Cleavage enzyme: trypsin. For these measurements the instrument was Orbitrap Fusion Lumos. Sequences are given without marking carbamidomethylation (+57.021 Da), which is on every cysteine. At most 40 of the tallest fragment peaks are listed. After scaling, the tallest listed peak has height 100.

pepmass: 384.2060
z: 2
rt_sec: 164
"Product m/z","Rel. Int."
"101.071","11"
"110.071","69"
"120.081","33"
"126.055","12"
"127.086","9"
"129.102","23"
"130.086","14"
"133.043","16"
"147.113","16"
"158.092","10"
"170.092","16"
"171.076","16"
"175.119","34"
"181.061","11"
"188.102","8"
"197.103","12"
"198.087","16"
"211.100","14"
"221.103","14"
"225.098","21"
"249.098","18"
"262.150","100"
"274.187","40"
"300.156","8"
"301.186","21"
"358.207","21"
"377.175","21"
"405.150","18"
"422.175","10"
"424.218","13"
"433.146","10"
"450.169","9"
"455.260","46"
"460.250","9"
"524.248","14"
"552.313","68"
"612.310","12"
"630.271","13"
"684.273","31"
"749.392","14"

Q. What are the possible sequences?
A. QSPPGPGK
Match probability: 99%

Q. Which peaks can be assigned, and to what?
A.
101.07,a1
129.10,y1-H2O
130.09,y1-NH3
147.11,y1
188.10,a2
198.09,b2-H2O
301.19,y3
358.21,y4
455.26,y5
552.31,y6